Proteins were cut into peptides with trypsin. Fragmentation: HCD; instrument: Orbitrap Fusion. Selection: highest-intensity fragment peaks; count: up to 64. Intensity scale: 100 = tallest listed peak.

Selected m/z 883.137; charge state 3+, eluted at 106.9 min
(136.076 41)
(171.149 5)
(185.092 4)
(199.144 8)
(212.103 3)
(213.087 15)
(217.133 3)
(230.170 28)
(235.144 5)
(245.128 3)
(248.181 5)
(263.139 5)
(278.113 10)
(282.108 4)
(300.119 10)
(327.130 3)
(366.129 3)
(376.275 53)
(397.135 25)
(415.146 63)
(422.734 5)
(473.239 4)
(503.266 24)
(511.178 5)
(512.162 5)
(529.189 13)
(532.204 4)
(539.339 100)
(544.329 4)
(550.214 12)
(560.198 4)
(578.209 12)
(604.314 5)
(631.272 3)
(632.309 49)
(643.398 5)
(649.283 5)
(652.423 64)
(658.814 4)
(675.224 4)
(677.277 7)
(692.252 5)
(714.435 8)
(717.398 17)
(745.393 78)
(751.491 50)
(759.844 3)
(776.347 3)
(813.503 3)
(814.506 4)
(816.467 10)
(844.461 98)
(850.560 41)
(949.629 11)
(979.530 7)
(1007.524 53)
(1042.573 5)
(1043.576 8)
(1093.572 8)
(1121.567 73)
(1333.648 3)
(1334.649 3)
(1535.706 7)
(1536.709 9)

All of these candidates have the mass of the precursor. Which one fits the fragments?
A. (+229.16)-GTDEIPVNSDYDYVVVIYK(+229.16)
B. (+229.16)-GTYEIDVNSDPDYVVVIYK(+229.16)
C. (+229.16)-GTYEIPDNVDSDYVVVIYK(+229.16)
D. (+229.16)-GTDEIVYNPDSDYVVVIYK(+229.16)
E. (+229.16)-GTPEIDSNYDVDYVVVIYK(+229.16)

Answer D: (+229.16)-GTDEIVYNPDSDYVVVIYK(+229.16). b and y ions matched to peaks: 10 for A, 9 for B, 8 for C, 14 for D and 7 for E.

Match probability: 99%
Peak annotations: y1 376.275; y2 539.339; y3 652.423; y4 751.491; y5 850.560; y6 949.629; b3 503.266; b4 632.309; b5 745.393; b6 844.461; b7 1007.524; b8 1121.567; b10 1333.648; b12 1535.706; a4 604.314; a5 717.398; a6 816.467; a7 979.530; a8 1093.572; int. VV-CO 171.149; int. PD-CO 185.092; int. VV 199.144; int. NP 212.103; int. PD 213.087; int. VY-CO 235.144; int. VY 263.139; int. YN 278.113; int. PDS-H2O 282.108; int. PDS 300.119; int. NPD 327.130; int. SDY 366.129; int. PDSD 415.146; int. PDSDY 578.209; int. PDSDYV 677.277; imm(Y) 136.076; tag ion 230.170; b10 isotope 1334.649; b12 isotope 1536.709